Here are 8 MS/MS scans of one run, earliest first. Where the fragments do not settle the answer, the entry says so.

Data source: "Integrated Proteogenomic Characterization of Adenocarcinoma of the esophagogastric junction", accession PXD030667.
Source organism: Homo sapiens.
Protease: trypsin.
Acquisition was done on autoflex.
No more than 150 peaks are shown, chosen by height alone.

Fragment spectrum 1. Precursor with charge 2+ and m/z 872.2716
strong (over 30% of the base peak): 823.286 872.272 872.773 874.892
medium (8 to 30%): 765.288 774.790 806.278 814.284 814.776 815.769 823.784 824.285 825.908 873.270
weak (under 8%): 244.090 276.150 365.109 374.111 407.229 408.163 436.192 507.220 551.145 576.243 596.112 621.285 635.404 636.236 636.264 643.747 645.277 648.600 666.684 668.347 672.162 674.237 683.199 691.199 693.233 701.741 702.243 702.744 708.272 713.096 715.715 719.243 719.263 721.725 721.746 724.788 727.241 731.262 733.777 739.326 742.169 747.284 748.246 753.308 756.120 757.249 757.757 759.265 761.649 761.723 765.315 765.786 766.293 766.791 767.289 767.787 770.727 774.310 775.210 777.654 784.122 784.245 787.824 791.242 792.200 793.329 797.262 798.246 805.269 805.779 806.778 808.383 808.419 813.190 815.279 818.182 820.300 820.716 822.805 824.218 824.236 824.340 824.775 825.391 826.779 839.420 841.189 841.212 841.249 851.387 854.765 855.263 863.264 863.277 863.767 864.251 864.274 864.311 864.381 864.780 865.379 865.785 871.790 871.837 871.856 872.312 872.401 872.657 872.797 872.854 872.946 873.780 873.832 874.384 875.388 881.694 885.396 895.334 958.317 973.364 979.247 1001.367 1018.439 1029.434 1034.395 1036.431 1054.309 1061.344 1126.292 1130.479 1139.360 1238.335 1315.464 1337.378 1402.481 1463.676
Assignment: NESS[+79.9663]NAS[+79.9663]EEEAC[+57.0215]EK
Confidence: 0.55
Other candidates: NES[+79.9663]SNAS[+79.9663]EEEAC[+57.0215]EK (confidence 0.40)
Protein: Ran-binding protein 3 (RANBP3, Q9H6Z4)
Peaks accounted for (first sequence): 244.090 b2, 276.150 y2, 436.192 y3, 507.220 y4, 636.264 y5, 683.199 b6, 701.741 y12-H3PO4++, 702.243 y12-H3PO4++ isotope, 702.744 y12-H3PO4++ 2nd isotope, 747.284 y6-H2O, 765.315 y6, 823.286 p-H3PO4++, 823.784 p-H3PO4++ isotope, 824.285 p-H3PO4++ 2nd isotope, 863.277 p-H2O++, 863.767 p-NH3++, 864.274 p-NH3++ isotope, 864.780 p-NH3++ 2nd isotope, 872.272 p++, 979.247 b8, 1034.395 y9-H3PO4, 1061.344 y8, 1139.360 b10-H3PO4, 1315.464 y11-H3PO4, 1402.481 y12-H3PO4

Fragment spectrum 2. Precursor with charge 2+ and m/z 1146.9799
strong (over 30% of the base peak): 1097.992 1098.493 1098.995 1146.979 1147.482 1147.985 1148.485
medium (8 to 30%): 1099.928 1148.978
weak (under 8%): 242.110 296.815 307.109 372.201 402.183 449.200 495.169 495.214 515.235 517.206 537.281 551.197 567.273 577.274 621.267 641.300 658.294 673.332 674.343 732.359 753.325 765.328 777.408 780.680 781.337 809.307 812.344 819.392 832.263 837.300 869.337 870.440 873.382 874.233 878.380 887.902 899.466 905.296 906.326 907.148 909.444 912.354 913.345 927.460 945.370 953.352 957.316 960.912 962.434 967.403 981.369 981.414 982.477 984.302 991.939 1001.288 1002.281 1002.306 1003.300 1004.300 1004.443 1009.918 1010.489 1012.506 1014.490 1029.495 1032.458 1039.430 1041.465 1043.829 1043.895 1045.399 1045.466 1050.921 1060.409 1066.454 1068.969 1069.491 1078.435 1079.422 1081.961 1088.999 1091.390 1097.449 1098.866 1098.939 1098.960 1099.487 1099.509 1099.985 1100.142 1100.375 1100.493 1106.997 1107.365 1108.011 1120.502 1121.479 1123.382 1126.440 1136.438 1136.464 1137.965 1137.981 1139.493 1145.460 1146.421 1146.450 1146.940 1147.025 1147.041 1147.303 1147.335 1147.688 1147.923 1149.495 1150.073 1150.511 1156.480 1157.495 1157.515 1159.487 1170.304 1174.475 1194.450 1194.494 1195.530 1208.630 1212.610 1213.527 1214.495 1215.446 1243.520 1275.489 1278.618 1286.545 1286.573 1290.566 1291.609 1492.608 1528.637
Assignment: SQRPS[+79.9663]LEEEPEEEPGEGGTR
Confidence: 0.50
Other candidates: S[+79.9663]QRPSLEEEPEEEPGEGGTR (confidence 0.40)
Protein: Protein phosphatase 1 regulatory subunit 3E (PPP1R3E, Q9H7J1)
Peaks accounted for (first sequence): 372.201 b3, 673.332 y7, 878.380 b7, 909.444 b8-H3PO4, 1039.430 y18++, 1050.921 b19-H2O++, 1097.992 p-H3PO4++, 1098.493 p-H3PO4++ isotope, 1136.464 b9, 1137.981 p-H2O++, 1139.493 y11-H2O, 1157.515 y11, 1286.545 y12

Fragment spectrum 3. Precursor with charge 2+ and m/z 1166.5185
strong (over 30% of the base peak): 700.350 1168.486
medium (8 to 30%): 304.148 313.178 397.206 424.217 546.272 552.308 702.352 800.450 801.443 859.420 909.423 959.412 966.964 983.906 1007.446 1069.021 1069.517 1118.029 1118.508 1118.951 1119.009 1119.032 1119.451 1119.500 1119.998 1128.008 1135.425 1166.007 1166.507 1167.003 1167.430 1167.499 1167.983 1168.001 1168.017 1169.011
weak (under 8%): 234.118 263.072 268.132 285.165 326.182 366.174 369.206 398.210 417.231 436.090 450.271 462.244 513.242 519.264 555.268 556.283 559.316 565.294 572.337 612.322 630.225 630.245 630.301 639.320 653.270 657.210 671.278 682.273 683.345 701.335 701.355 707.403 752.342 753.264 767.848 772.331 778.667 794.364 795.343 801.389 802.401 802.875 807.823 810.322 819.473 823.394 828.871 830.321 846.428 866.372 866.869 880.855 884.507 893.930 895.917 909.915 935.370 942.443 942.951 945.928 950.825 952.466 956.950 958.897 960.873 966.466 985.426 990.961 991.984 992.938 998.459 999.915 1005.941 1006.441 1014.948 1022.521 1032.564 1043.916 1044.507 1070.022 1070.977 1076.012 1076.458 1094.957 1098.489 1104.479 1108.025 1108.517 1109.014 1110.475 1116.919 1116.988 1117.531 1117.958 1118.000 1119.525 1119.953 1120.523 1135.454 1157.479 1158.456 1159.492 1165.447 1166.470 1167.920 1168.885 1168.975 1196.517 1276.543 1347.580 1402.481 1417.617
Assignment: APAPSKPGESQES[+79.9663]QGTPGELPST
Confidence: 0.60
Other candidates: APAPSKPGES[+79.9663]QESQGTPGELPST (confidence 0.20); APAPSKPGESQESQGT[+79.9663]PGELPST (confidence 0.05)
Protein: G-protein coupled receptor 157 (GPR157, Q5UAW9)
Peaks accounted for (first sequence): 304.148 y3, 397.206 internal PGEL, 398.210 internal PGEL isotope, 417.231 y4, 424.217 b5, 546.272 y5, 552.308 b6, 700.350 y7, 701.355 y7 isotope, 767.848 b16-H3PO4++, 801.389 y8, 807.823 b16-H2O++, 909.423 b19-H3PO4++, 1005.941 b20-H2O++, 1006.441 b20-NH3++, 1014.948 b20++, 1098.489 b22-NH3++, 1117.531 p-H3PO4++, 1135.454 y11-H2O, 1166.507 p++, 1167.003 p++ isotope, 1167.499 p++ 2nd isotope, 1168.001 p++ 3rd isotope

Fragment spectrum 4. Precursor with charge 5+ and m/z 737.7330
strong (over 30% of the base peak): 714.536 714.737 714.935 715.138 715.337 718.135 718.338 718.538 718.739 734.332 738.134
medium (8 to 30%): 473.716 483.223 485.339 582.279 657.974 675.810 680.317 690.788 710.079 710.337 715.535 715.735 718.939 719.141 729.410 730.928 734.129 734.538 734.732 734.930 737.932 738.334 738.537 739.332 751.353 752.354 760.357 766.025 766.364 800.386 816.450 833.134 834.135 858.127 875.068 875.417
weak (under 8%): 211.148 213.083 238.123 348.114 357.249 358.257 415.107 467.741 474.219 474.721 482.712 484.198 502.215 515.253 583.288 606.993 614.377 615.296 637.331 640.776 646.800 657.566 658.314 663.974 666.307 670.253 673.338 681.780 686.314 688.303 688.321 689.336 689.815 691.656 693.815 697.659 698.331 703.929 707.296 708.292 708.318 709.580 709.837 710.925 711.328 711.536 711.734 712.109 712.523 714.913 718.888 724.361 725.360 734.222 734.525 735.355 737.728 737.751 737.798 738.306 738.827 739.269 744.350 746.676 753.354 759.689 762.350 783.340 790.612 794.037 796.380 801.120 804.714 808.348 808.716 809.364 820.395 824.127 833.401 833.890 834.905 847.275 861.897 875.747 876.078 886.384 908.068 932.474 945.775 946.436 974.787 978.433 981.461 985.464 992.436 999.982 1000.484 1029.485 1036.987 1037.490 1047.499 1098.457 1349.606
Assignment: EKEDLHPDPEIQSVKDETFGEYS[+79.9663]DSDEKPLK
Confidence: 0.60
Other candidates: EKEDLHPDPEIQSVKDETFGEY[+79.9663]SDSDEKPLK (confidence 0.15); EKEDLHPDPEIQS[+79.9663]VKDETFGEYSDSDEKPLK (confidence 0.05); something else (confidence 0.20)
Protein: Neural cell adhesion molecule L1-like protein (CHL1, O00533)
Peaks accounted for (first sequence): 357.249 y3, 473.716 b8-H2O++, 474.219 a4, 482.712 b8++, 484.198 b4-H2O, 485.339 y4, 502.215 b4, 582.279 y10-H3PO4++, 614.377 y5, 615.296 b5, 646.800 y11-H3PO4++, 663.974 b17+++, 680.317 internal PDPEIQ, 697.659 b18+++, 718.135 p-H3PO4^5, 718.338 p-H3PO4^5 isotope, 718.538 p-H3PO4^5 2nd isotope, 718.739 p-H3PO4^5 3rd isotope, 724.361 a6, 729.410 y6, 734.129 p-H2O^5, 734.332 p-NH3^5, 734.538 p-NH3^5 isotope, 737.728 p^5, 746.676 b19+++, 751.353 b13-NH3++, 752.354 b6, 753.354 b6 isotope, 800.386 b14-H2O++, 808.716 b21+++, 816.450 y7, 946.436 b8-H2O, 978.433 y25+++, 985.464 y17-H3PO4++, 1036.987 b18-H2O++, 1037.490 b18-NH3++, 1098.457 y9, 1349.606 y12-H3PO4

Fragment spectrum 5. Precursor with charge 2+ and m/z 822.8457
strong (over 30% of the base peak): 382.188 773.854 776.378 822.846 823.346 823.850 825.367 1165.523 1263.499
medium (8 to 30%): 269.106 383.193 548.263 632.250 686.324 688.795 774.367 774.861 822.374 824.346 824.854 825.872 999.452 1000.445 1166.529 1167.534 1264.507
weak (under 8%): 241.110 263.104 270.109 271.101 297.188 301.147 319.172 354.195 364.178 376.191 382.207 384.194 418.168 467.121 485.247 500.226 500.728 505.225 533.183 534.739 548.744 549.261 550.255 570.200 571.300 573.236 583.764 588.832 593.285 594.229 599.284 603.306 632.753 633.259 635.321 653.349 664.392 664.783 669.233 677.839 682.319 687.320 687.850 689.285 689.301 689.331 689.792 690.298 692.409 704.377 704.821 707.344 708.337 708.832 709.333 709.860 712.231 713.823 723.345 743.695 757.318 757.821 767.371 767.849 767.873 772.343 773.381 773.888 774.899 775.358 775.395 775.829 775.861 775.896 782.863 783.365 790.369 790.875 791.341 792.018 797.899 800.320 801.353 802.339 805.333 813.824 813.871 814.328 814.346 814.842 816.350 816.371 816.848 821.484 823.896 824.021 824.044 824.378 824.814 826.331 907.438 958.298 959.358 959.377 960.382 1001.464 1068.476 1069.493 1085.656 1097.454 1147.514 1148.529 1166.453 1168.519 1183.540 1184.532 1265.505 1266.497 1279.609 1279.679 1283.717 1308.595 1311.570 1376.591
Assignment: MHLPS[+79.9663]PTDSNFYR
Confidence: 0.99
Molecular formula: C69H102N19O24PS
Protein: Epidermal growth factor receptor (EGFR, P00533)
Peaks accounted for: 241.110 a2, 269.106 b2, 270.109 b2 isotope, 354.195 a3, 364.178 b3-H2O, 382.188 b3, 383.193 b3 isotope, 384.194 b3 2nd isotope, 485.247 y3, 500.226 y8++, 534.739 y9-H3PO4++, 548.263 b5-H3PO4, 549.261 b5-H3PO4 isotope, 599.284 y4, 632.250 y10++, 632.753 y10++ isotope, 633.259 y10++ 2nd isotope, 686.324 y5, 688.795 y11++, 689.301 y11++ isotope, 708.337 y12-H3PO4++, 757.318 y12++, 773.854 p-H3PO4++, 801.353 y6, 813.824 p-H2O++, 814.328 p-NH3++, 822.846 p++, 823.346 p++ isotope, 823.850 p++ 2nd isotope, 826.331 b7-H2O, 959.377 b8, 999.452 y8, 1068.476 y9-H3PO4, 1165.523 y10-H3PO4, 1166.453 y9, 1166.529 y10-H3PO4 isotope, 1167.534 y10-H3PO4 2nd isotope, 1263.499 y10, 1264.507 y10 isotope, 1265.505 y10 2nd isotope, 1376.591 y11

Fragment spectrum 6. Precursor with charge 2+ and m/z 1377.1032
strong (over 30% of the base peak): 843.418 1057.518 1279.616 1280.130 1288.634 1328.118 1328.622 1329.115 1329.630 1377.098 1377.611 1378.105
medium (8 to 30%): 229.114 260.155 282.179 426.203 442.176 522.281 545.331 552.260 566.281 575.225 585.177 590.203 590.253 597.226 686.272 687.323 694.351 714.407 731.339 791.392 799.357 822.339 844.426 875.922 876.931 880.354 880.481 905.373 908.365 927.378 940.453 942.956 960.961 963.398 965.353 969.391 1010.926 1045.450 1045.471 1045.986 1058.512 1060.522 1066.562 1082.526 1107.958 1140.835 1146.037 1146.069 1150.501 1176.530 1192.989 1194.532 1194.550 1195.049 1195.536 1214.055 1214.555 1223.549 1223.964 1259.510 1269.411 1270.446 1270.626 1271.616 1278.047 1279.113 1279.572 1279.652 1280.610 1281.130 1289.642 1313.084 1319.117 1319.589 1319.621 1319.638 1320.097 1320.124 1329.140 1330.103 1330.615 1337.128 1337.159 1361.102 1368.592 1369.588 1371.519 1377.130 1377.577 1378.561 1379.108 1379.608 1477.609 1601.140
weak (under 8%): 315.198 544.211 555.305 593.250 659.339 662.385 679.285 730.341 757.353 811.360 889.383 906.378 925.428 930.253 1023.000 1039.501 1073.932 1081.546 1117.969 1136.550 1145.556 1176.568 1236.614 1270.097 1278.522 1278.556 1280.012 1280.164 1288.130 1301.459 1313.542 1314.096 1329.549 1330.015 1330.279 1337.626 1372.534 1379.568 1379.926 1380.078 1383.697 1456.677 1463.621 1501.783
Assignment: KAS[+79.9663]PEAAST[+79.9663]PRDPIDVDLPEEAER
Confidence: 0.85
Other candidates: something else (confidence 0.15)
Molecular formula: C109H179N31O48P2
Protein: Protein PML (PML, P29590)
Peaks accounted for: 566.281 b6-H3PO4, 575.225 b5-H2O, 686.272 b12++, 694.351 internal PRDPID, 730.341 y6, 822.339 b8, 843.418 y7, 844.426 y7 isotope, 875.922 y15++, 889.383 b16-H2O++, 905.373 b9-H3PO4, 906.378 b9-H3PO4 isotope, 940.453 y8-H2O, 960.961 y17-H3PO4++, 1039.501 y9-H2O, 1045.471 y18++, 1057.518 y9, 1058.512 y9 isotope, 1176.530 b22-H3PO4++, 1313.084 y23++, 1328.118 p-H3PO4++, 1328.622 p-H3PO4++ isotope, 1329.115 p-H3PO4++ 2nd isotope, 1368.592 p-NH3++, 1371.519 b12, 1372.534 b12 isotope, 1377.098 p++, 1377.611 p++ isotope, 1378.105 p++ 2nd isotope

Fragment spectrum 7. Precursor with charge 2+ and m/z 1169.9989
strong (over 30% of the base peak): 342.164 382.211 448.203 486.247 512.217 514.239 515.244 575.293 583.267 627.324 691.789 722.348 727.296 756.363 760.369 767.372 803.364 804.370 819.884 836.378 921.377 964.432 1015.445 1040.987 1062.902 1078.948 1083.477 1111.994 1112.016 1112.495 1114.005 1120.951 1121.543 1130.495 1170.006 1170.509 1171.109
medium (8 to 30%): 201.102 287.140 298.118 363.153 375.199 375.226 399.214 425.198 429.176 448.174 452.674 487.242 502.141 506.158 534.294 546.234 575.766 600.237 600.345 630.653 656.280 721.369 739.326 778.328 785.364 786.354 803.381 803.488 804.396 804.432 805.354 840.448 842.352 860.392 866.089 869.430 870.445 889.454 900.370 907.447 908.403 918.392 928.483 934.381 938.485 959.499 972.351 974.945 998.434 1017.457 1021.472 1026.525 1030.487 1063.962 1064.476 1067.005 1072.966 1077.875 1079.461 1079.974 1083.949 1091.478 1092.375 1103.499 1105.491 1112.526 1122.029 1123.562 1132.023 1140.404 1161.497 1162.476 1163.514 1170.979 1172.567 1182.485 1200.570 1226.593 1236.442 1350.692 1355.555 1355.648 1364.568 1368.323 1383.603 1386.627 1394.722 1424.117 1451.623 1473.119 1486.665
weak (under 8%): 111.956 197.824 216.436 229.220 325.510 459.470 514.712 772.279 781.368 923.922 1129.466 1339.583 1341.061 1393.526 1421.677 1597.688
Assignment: [-17.0265]-QAPPHIELSNSS[+79.9663]PDPMAEAER
Confidence: 0.70
Other candidates: [-17.0265]-QAPPHIELS[+79.9663]NSSPDPMAEAER (confidence 0.10); [-17.0265]-QAPPHIELSNS[+79.9663]SPDPMAEAER (confidence 0.10)
Protein: PALM2-AKAP2 fusion protein (PALM2AKAP2, Q9Y2D5)
Peaks accounted for (first sequence): 375.199 y3, 486.247 a5, 514.239 b5, 627.324 b6, 739.326 b7-NH3, 756.363 b7, 785.364 y7-H2O, 803.364 y7, 900.370 y8-H2O, 918.392 y8, 998.434 y9-NH3, 1015.445 y9, 1105.491 y20-H2O++, 1161.497 p-NH3++, 1170.006 p++, 1170.509 p++ isotope

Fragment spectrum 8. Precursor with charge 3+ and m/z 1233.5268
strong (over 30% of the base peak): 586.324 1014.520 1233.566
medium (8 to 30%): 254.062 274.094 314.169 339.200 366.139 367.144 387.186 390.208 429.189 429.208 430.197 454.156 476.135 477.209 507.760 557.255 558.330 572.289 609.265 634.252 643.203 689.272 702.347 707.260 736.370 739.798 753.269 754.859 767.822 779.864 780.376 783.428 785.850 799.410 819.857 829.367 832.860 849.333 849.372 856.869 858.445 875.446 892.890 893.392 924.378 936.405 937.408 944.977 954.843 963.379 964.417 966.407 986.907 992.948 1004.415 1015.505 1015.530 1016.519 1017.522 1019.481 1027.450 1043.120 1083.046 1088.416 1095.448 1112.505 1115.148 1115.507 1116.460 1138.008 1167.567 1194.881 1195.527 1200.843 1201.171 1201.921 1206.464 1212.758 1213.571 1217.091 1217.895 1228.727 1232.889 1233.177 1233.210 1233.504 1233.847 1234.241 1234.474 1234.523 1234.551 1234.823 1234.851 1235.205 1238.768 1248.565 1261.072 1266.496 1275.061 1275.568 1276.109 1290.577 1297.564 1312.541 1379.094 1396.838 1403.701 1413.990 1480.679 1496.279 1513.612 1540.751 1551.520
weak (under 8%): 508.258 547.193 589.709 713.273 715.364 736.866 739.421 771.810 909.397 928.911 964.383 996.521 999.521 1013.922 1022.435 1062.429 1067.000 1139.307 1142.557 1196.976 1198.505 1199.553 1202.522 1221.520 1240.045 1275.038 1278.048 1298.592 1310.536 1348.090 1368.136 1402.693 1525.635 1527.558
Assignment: SGEELDGFEGEASSTSMISGASS[+79.9663]PYQPTTEPVSQR
Confidence: 0.55
Other candidates: SGEELDGFEGEASSTSMISGASSPY[+79.9663]QPTTEPVSQR (confidence 0.20); SGEELDGFEGEASSTSMISGAS[+79.9663]SPYQPTTEPVSQR (confidence 0.10); something else (confidence 0.15)
Peaks accounted for (first sequence): 390.208 y3, 507.760 y9++, 508.258 y9++ isotope, 586.324 y5, 715.364 y6, 779.864 y14-H3PO4++, 819.857 y14-H2O++, 892.890 y16++, 893.392 y16++ isotope, 936.405 y17++, 992.948 y18++, 1014.520 y9, 1015.530 y9 isotope, 1142.557 y10, 1275.061 y24++, 1275.568 y24++ isotope, 1290.577 y25-H3PO4++, 1402.693 y12, 1403.701 y12 isotope, 1525.635 y29-H2O++